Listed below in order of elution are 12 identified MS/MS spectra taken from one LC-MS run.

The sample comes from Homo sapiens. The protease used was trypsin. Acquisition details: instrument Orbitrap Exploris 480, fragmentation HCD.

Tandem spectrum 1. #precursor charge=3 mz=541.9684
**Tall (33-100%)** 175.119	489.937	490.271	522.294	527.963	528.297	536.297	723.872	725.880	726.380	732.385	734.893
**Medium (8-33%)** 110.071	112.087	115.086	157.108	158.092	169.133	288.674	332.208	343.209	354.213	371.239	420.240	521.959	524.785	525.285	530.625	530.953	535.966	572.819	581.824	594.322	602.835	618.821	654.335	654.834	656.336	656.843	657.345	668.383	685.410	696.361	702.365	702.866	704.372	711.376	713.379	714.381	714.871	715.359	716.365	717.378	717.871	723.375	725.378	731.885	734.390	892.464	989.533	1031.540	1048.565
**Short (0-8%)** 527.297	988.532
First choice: (tmtpro)-DRPHEGTRPVR
Estimated confidence: fairly confident
Precursor error: -5.7 ppm | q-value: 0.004
Peak assignments:
* 175.119 = y1
* 371.239 = y3
* 685.410 = y6
* 343.209 = y6^2+
* 1048.565 = y9
* 524.785 = y9^2+
* 602.835 = y10^2+
* 420.240 = b1
* 288.674 = b2^2+
* 157.108 = y1-H2O
* 158.092 = y1-NH3
* 354.213 = y3-NH3
* 668.383 = y6-NH3
* 1031.540 = y9-NH3
* 594.322 = y10-NH3^2+
* 618.821 = b8-NH3^2+
* 535.966 = parent-H2O^3+
* 536.297 = parent-NH3^3+
* 110.071 = immonium H
* 112.087 = immonium R-NH3
* 525.285 = y9^2+ isotope

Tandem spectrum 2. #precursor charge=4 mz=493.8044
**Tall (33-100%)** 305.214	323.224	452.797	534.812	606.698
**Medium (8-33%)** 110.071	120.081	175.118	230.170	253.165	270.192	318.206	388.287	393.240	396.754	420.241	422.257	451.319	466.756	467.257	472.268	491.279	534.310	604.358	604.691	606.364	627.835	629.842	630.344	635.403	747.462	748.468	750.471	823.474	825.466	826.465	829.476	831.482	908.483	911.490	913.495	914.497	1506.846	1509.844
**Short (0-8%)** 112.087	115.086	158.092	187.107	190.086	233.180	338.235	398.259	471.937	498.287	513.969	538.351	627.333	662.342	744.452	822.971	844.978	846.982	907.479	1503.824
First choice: (tmtpro)-K(tmtpro)ESDIRPSK(tmtpro)
Estimated confidence: fairly confident
Precursor error: -2.5 ppm | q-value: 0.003
Peak assignments:
* 451.319 = y1
* 538.351 = y2
* 635.403 = y3
* 318.206 = y3^2+
* 452.797 = y5^2+
* 534.812 = b4^2+
* 112.087 = immonium R-NH3
* 305.214 = whole tag

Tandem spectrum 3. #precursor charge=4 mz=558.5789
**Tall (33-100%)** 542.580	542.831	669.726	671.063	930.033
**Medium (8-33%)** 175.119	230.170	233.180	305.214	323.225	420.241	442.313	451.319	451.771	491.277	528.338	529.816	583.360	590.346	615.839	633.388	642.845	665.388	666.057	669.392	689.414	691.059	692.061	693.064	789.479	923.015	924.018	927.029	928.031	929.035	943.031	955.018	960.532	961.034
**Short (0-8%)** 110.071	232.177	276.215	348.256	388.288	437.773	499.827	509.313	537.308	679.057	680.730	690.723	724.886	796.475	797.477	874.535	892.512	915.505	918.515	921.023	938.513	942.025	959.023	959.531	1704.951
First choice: (tmtpro)-DAVVGRPSM(ox)DK(tmtpro)K(tmtpro)
Estimated confidence: fairly confident
Precursor error: -2.7 ppm | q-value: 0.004
Peak assignments:
* 451.319 = y1
* 442.313 = y2^2+
* 499.827 = y3^2+
* 665.388 = y6^2+
* 420.241 = b1
* 491.277 = b2
* 590.346 = b3
* 689.414 = b4
* 451.771 = b6^2+
* 633.388 = y6-CH4SO^2+
* 542.580 = parent-CH4SO^4+
* 305.214 = whole tag
* 542.831 = parent-CH4SO^4+ isotope

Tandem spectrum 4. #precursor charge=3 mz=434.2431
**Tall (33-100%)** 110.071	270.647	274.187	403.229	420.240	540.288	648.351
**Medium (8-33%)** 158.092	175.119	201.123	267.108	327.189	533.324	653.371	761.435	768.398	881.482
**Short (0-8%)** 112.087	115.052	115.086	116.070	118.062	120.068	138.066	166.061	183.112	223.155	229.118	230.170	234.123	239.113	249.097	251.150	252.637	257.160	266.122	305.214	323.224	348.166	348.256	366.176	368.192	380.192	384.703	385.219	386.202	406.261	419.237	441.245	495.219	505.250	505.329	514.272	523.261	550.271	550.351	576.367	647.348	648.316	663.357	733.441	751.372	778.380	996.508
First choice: (tmtpro)-DIDIHEVR
Estimated confidence: confident
Precursor error: -2.5 ppm | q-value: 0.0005
Peak assignments:
* 175.119 = y1
* 274.187 = y2
* 403.229 = y3
* 540.288 = y4
* 270.647 = y4^2+
* 653.371 = y5
* 327.189 = y5^2+
* 768.398 = y6
* 384.703 = y6^2+
* 881.482 = y7
* 441.245 = y7^2+
* 420.240 = b1
* 533.324 = b2
* 648.351 = b3
* 761.435 = b4
* 514.272 = b6^2+
* 158.092 = y1-NH3
* 257.160 = y2-NH3
* 385.219 = y3-H2O
* 386.202 = y3-NH3
* 523.261 = y4-NH3
* 751.372 = y6-NH3
* 505.329 = a2
* 733.441 = a4
* 201.123 = int. ID-CO
* 223.155 = int. IH-CO
* 229.118 = int. ID
* 239.113 = int. HE-CO
* 249.097 = int. HE-H2O
* 251.150 = int. IH
* 267.108 = int. HE
* 366.176 = int. DIH
* 380.192 = int. IHE
* 495.219 = int. DIHE
* 110.071 = immonium H
* 112.087 = immonium R-NH3
* 305.214 = whole tag

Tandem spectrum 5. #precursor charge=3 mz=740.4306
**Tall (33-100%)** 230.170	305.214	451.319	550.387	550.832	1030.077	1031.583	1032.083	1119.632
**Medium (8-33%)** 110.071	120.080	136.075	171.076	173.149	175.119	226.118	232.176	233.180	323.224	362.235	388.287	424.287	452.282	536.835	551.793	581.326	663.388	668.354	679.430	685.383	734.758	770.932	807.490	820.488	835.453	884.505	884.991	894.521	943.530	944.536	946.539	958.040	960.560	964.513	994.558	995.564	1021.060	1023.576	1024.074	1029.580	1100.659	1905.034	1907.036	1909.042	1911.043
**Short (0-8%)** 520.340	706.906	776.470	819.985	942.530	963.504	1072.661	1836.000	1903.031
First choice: (tmtpro)-FESK(tmtpro)PQSQEVK(tmtpro)
Estimated confidence: confident
Precursor error: -3.6 ppm | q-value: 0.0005
Peak assignments:
* 451.319 = y1
* 550.387 = y2
* 679.430 = y3
* 807.490 = y4
* 894.521 = y5
* 1119.632 = y7
* 776.470 = y8^2+
* 819.985 = y9^2+
* 884.505 = y10^2+
* 452.282 = b1
* 581.326 = b2
* 668.354 = b3
* 1100.659 = b4
* 550.832 = b4^2+
* 663.388 = b6^2+
* 706.906 = b7^2+
* 770.932 = b8^2+
* 835.453 = b9^2+
* 884.991 = b10^2+
* 424.287 = a1
* 1072.661 = a4
* 734.758 = parent-NH3^3+
* 226.118 = int. PQ
* 520.340 = int. SK(tmtpro)
* 120.080 = immonium F
* 305.214 = whole tag
* 820.488 = y9^2+ isotope

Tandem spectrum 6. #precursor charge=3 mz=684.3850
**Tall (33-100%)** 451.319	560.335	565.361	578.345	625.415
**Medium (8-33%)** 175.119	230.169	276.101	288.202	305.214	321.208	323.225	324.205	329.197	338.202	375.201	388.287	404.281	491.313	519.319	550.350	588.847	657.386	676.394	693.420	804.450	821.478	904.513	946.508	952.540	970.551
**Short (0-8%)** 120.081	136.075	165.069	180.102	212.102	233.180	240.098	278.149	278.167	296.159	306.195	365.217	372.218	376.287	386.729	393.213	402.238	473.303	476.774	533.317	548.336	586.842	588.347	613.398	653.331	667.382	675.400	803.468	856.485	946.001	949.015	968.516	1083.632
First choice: (tmtpro)-VSSPPPTIM(ox)QQNK(tmtpro)
Estimated confidence: confident
Precursor error: -2.3 ppm | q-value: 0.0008
Peak assignments:
* 451.319 = y1
* 565.361 = y2
* 693.420 = y3
* 821.478 = y4
* 968.516 = y5
* 404.281 = b1
* 491.313 = b2
* 578.345 = b3
* 675.400 = b4
* 970.551 = b7
* 1083.632 = b8
* 548.336 = y2-NH3
* 676.394 = y3-NH3
* 803.468 = y4-H2O
* 804.450 = y4-NH3
* 904.513 = y5-CH4SO
* 473.303 = b2-H2O
* 560.335 = b3-H2O
* 657.386 = b4-H2O
* 952.540 = b7-H2O
* 376.287 = a1
* 550.350 = a3
* 276.101 = int. M(ox)Q
* 278.149 = int. PPT-H2O
* 296.159 = int. PPT
* 393.213 = int. PPPT
* 653.331 = int. PPPTIM(ox)
* 305.214 = whole tag

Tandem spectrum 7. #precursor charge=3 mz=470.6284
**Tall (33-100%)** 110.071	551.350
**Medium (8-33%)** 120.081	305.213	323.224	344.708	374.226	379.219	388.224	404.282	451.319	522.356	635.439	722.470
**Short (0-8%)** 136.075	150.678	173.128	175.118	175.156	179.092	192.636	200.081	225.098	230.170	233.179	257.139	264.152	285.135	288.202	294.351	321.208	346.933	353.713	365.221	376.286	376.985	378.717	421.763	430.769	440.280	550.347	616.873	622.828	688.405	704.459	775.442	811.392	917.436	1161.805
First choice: (tmtpro)-VFHSLAK(tmtpro)
Estimated confidence: confident
Precursor error: -3.8 ppm | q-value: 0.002
Peak assignments:
* 451.319 = y1
* 522.356 = y2
* 635.439 = y3
* 722.470 = y4
* 404.282 = b1
* 551.350 = b2
* 688.405 = b3
* 344.708 = b3^2+
* 775.442 = b4
* 388.224 = b4^2+
* 704.459 = y4-H2O
* 379.219 = b4-H2O^2+
* 376.286 = a1
* 225.098 = int. HS
* 257.139 = int. FH-CO
* 285.135 = int. FH
* 110.071 = immonium H
* 120.081 = immonium F
* 305.213 = whole tag

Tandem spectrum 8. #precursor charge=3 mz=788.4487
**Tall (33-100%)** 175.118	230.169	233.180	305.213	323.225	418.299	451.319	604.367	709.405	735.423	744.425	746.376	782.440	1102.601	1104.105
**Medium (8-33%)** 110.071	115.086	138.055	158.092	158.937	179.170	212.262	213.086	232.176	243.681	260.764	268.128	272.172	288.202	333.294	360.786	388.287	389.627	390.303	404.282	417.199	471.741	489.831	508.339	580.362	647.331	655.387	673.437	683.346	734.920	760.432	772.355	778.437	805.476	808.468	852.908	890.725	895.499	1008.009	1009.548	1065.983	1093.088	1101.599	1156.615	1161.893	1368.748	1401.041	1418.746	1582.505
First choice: (tmtpro)-LK(tmtpro)QNDFNSVEEK(tmtpro)
Estimated confidence: confident
Precursor error: -3.0 ppm | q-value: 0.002
Peak assignments:
* 451.319 = y1
* 580.362 = y2
* 709.405 = y3
* 808.468 = y4
* 895.499 = y5
* 1009.548 = y6
* 1156.615 = y7
* 418.299 = b1
* 489.831 = b3^2+
* 604.367 = b5^2+
* 734.920 = b7^2+
* 778.437 = b8^2+
* 390.303 = a1
* 782.440 = parent-H2O^3+
* 305.213 = whole tag

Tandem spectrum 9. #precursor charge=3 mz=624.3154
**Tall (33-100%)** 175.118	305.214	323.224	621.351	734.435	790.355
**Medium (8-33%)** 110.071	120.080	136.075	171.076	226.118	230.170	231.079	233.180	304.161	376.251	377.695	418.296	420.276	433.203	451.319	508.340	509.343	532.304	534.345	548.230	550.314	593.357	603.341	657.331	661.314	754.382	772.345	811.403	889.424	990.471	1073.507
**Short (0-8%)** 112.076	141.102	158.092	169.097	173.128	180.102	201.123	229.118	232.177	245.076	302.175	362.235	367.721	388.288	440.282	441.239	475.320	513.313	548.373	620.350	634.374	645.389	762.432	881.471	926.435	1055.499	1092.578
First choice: (tmtpro)-GTSALM(ox)TVELDEER
Estimated confidence: confident
Precursor error: -3.8 ppm | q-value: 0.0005
Peak assignments:
* 175.118 = y1
* 304.161 = y2
* 433.203 = y3
* 548.230 = y4
* 661.314 = y5
* 790.355 = y6
* 889.424 = y7
* 990.471 = y8
* 362.235 = b1
* 550.314 = b3
* 621.351 = b4
* 734.435 = b5
* 881.471 = b6
* 158.092 = y1-NH3
* 772.345 = y6-H2O
* 1073.507 = y9-CH4SO
* 532.304 = b3-H2O
* 603.341 = b4-H2O
* 593.357 = a4
* 173.128 = int. TV-CO
* 201.123 = int. TV
* 229.118 = int. VE
* 245.076 = int. DE
* 305.214 = whole tag

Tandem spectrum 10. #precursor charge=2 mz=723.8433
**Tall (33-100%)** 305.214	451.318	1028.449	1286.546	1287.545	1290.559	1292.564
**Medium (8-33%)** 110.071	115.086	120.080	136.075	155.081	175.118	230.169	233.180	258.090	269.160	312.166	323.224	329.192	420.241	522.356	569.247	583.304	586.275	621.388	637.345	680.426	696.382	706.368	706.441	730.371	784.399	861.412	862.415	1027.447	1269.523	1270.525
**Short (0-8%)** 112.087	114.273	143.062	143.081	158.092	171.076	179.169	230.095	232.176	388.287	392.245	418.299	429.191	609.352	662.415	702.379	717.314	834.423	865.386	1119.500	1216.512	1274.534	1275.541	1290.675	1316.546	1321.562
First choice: (tmtpro)-DYFMPC(cam)PGR
Estimated confidence: confident
Precursor error: -2.5 ppm | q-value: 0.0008
Peak assignments:
* 175.118 = y1
* 329.192 = y3
* 586.275 = y5
* 717.314 = y6
* 1027.447 = y8
* 420.241 = b1
* 583.304 = b2
* 730.371 = b3
* 861.412 = b4
* 158.092 = y1-NH3
* 312.166 = y3-NH3
* 569.247 = y5-NH3
* 392.245 = a1
* 702.379 = a3
* 112.087 = immonium R-NH3
* 120.080 = immonium F
* 136.075 = immonium Y
* 305.214 = whole tag

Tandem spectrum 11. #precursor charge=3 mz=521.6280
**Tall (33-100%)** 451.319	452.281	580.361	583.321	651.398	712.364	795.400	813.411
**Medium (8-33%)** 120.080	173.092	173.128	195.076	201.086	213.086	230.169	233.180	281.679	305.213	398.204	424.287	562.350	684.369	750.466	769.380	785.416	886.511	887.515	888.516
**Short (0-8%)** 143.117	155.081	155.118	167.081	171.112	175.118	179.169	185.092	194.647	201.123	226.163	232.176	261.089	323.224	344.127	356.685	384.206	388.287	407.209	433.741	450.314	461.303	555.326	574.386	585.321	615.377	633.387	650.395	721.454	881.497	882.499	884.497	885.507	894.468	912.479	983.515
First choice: (tmtpro)-FMETVAEK(tmtpro)
Estimated confidence: confident
Precursor error: -3.2 ppm | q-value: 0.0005
Peak assignments:
* 451.319 = y1
* 226.163 = y1^2+
* 580.361 = y2
* 651.398 = y3
* 750.466 = y4
* 452.281 = b1
* 583.321 = b2
* 712.364 = b3
* 813.411 = b4
* 912.479 = b5
* 983.515 = b6
* 562.350 = y2-H2O
* 281.679 = y2-H2O^2+
* 633.387 = y3-H2O
* 795.400 = b4-H2O
* 894.468 = b5-H2O
* 424.287 = a1
* 555.326 = a2
* 684.369 = a3
* 785.416 = a4
* 143.117 = int. VA-CO
* 171.112 = int. VA
* 173.092 = int. AE-CO
* 173.128 = int. TV-CO
* 201.086 = int. AE
* 201.123 = int. TV
* 261.089 = int. ME
* 120.080 = immonium F
* 305.213 = whole tag

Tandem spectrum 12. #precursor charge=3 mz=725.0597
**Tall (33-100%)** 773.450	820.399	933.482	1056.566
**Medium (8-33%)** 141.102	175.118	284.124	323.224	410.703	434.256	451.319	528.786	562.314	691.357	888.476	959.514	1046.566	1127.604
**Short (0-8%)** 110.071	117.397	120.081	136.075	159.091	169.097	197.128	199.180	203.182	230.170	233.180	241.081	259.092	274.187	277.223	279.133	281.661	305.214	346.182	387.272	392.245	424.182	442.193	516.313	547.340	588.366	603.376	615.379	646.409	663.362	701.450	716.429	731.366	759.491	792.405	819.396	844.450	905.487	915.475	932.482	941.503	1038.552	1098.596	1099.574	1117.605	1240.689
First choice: (tmtpro)-EQEELLAPADGTVELVR
Estimated confidence: confident
Precursor error: -1.2 ppm | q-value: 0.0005
Peak assignments:
* 175.118 = y1
* 274.187 = y2
* 387.272 = y3
* 516.313 = y4
* 615.379 = y5
* 716.429 = y6
* 773.450 = y7
* 888.476 = y8
* 959.514 = y9
* 1056.566 = y10
* 528.786 = y10^2+
* 1127.604 = y11
* 1240.689 = y12
* 434.256 = b1
* 562.314 = b2
* 691.357 = b3
* 820.399 = b4
* 933.482 = b5
* 1046.566 = b6
* 1117.605 = b7
* 941.503 = y9-H2O
* 1038.552 = y10-H2O
* 915.475 = b5-H2O
* 663.362 = a3
* 792.405 = a4
* 905.487 = a5
* 141.102 = int. AP-CO
* 169.097 = int. AP
* 241.081 = int. EE-H2O
* 259.092 = int. EE
* 284.124 = int. PAD
* 442.193 = int. PADGT
* 305.214 = whole tag